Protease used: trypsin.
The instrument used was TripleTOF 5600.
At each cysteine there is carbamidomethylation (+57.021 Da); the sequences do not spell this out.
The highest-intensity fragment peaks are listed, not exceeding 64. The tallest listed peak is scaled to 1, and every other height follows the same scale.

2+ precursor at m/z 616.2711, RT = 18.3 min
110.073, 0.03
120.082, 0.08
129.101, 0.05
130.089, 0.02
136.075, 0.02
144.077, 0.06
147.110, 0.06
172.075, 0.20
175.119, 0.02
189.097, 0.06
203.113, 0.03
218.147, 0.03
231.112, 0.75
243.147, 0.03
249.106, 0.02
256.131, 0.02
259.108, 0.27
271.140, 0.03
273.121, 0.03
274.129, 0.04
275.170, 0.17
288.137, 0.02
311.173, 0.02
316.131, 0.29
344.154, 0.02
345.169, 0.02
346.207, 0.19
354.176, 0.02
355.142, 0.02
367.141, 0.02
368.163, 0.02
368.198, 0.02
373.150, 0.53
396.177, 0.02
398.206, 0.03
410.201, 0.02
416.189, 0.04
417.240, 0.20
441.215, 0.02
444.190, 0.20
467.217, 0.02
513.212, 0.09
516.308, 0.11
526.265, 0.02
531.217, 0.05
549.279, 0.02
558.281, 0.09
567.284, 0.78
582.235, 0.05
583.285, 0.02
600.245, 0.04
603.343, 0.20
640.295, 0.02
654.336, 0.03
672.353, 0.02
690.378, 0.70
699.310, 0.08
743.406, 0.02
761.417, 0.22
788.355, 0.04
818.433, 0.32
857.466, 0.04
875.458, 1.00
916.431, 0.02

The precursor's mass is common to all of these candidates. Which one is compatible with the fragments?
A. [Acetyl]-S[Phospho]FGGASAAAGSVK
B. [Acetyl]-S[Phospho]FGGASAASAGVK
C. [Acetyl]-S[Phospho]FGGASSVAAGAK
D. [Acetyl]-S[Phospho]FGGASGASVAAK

[Acetyl]-S[Phospho]FGGASSVAAGAK, option C.

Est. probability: 99%
Fragment annotation: 875.458 y11; 567.284 p-98(2+); 690.378 y8; 373.150 b4-98; 818.433 y10; 316.131 b3-98; 259.108 b2-98; 761.417 y9; 444.190 b5-98; 603.343 y7; 417.240 y5; 346.207 y4; 275.170 y3; 516.308 y6; 120.082 imm. F; 147.110 y1; 129.101 y1-18; 531.217 b6-98; 788.355 b9-98; 273.121 internal GGAS; 271.140 internal AAGA; 218.147 y2; 916.431 b11-98; 743.406 y9-18